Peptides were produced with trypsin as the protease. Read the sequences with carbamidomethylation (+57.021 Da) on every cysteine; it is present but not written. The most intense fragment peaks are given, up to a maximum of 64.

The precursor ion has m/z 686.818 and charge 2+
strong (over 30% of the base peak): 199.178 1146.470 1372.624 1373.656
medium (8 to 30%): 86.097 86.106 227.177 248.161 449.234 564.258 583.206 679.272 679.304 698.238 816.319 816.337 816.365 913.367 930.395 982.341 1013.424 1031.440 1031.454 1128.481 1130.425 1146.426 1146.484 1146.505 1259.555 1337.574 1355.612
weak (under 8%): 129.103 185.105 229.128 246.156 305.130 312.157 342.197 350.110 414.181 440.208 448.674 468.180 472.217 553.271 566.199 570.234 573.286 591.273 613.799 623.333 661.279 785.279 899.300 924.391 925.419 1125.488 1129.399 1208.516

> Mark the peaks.
y2 = 248.161, y4 = 449.234, y5 = 564.258, y7 = 816.337, y8 = 930.395, y9 = 1031.440, y10 = 1146.470, y11 = 1259.555, b2 = 227.177, b3 = 342.197, b8 = 924.391, b10 = 1125.488, y1-H2O = 129.103, y6-H2O = 661.279, y8-NH3 = 913.367, y9-H2O = 1013.424, b11-H2O = 1208.516, a2 = 199.178, immonium L/I = 86.097

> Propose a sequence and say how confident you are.
IIDTNHDDSNTK
Certainty: almost certain, 99%

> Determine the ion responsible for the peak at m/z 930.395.
m/z 930.395, ion y8, the last 8 residues (NHDDSNTK), charge 1+.

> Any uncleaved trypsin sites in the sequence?
Missed cleavages: none.

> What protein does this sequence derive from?
6-phosphogluconolactonase (pgl, A0A2T6VCV1, Helicobacter pylori), residues 72 to 83.